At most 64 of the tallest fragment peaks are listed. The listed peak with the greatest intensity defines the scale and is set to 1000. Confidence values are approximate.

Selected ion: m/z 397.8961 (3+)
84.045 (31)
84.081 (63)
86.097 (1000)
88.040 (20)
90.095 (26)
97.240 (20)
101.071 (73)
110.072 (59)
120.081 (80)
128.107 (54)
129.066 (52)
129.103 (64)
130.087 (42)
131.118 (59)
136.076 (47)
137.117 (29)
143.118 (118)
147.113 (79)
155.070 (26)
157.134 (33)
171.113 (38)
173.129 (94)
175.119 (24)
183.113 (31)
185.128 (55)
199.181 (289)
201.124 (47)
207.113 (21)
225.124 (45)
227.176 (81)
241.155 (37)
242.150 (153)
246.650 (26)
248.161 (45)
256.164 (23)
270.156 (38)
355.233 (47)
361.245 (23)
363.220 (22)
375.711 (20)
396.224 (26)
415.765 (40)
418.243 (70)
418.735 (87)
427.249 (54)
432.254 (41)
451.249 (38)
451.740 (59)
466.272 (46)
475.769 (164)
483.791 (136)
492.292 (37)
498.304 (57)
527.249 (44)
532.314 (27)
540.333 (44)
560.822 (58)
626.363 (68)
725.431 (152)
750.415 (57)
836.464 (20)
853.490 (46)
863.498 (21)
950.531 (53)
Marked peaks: 147.113 (y1), 750.415 (y6), 375.711 (y6^2), 863.498 (y7), 432.254 (y7^2), 950.531 (y8), 475.769 (y8^2), 532.314 (y9^2), 560.822 (y10^2), 129.066 (b2), 242.150 (b3), 129.103 (y1-H2O), 130.087 (y1-NH3), 101.071 (a2), 143.118 (int. GI-CO), 171.113 (int. GI), 173.129 (int. IS-CO), 183.113 (int. IS-H2O), 201.124 (int. IS), 84.081 (immonium K-NH3), 86.097 (immonium L/I), 88.040 (immonium D), 120.081 (immonium F)
Top candidate: AGISLNDKFVK
Match confidence: 99%
Close rivals: none close
Mods: none | Calculated monoisotopic mass: 1190.6659 Da | Precursor error: +0.5 ppm | Share of listed intensity explained: 52% | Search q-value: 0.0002 | Measured neutral mass: 1190.666 Da

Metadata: The origin of the sample is Drosophila melanogaster. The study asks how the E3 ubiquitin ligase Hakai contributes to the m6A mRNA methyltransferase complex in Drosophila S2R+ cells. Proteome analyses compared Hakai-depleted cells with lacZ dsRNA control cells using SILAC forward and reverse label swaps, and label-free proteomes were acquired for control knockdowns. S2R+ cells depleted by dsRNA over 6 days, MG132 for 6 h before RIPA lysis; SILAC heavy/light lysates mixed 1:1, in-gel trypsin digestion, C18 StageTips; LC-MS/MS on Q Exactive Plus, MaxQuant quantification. The peptides result from digestion with trypsin. MS instrument: Q Exactive Plus | fragmentation: HCD.